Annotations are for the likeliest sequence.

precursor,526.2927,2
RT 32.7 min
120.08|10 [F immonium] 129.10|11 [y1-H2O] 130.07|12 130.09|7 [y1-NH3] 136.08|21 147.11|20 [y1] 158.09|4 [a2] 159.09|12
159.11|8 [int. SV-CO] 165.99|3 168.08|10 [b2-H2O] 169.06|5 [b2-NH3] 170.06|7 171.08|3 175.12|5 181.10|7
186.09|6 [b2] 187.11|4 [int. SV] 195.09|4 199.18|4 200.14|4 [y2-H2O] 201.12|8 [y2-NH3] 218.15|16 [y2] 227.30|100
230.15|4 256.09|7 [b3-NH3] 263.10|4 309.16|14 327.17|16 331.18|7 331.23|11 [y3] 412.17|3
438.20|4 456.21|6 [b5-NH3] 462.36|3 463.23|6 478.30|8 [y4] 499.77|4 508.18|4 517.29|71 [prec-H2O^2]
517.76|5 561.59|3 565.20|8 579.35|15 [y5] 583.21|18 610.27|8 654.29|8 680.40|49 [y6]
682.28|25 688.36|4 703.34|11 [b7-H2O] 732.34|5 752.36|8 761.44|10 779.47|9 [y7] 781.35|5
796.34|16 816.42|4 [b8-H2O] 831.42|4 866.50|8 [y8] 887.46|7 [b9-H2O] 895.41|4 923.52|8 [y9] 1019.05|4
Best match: QGSVTTFLAK 99%
Molecular formula: C47H78N12O15
Calculated monoisotopic mass: 1050.5710 Da
Precursor mass error: -0.1 ppm
Matched intensity: 46%
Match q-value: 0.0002
Taxon: Homo sapiens
Precursor neutral mass: 1050.571 Da

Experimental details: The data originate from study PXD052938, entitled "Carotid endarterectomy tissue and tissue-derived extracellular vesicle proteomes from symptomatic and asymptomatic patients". Sample organism: Homo sapiens. Digestion of the proteins employed trypsin. Fragmentation by HCD; spectra measured on Orbitrap Exploris 480.